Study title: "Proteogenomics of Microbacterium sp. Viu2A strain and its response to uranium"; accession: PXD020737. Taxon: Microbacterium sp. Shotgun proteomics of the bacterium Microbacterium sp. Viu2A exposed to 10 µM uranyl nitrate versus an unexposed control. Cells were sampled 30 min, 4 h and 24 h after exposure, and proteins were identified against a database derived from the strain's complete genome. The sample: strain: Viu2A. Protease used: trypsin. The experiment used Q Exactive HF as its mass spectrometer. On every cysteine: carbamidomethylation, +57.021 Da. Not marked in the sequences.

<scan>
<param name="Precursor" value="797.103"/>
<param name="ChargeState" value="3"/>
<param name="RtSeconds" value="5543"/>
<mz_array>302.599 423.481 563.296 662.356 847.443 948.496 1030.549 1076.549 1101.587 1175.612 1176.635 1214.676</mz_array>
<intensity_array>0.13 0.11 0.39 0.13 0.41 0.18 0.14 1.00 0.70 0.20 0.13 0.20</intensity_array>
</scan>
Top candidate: TRISESGLSVAIVGATGQVGTVMR
Certainty: 90%
Modified residues: none
Monoisotopic mass: 2388.2795 Da
Bond coverage: 7 of 23
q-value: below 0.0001
Peak assignments:
- y5, 563.296
- y8, 847.443
- y9, 948.496
- b10, 1030.549
- y11, 1076.549
- b11, 1101.587
- y12, 1175.612
- b12, 1214.676